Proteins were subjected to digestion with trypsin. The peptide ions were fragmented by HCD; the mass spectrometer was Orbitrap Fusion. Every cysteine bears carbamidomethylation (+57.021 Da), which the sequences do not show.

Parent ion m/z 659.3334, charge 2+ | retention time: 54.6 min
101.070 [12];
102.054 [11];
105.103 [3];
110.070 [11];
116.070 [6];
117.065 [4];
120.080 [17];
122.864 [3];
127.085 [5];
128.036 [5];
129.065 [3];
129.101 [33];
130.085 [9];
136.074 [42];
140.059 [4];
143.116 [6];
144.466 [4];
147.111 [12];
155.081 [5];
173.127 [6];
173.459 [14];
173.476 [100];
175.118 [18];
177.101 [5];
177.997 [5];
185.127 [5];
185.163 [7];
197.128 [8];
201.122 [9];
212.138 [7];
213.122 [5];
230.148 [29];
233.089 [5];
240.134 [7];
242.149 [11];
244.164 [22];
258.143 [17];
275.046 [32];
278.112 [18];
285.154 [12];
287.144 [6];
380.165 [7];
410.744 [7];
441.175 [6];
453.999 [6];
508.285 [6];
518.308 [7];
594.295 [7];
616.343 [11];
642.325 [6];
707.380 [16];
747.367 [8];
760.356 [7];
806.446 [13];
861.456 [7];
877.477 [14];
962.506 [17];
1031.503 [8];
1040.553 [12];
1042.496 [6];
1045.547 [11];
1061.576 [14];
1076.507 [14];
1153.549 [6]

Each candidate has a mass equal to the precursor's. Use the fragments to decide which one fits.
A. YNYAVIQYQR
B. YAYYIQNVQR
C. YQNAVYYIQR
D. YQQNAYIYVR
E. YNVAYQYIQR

A, i.e. YNYAVIQYQR.

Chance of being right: 99%
Labelled peaks: {"imm Y": 136.074, "b2": 278.112, "y1": 175.118, "y5": 707.380, "y7": 877.477, "y6": 806.446, "y8": 1040.553, "imm Q": 101.070, "y4": 594.295, "b3": 441.175}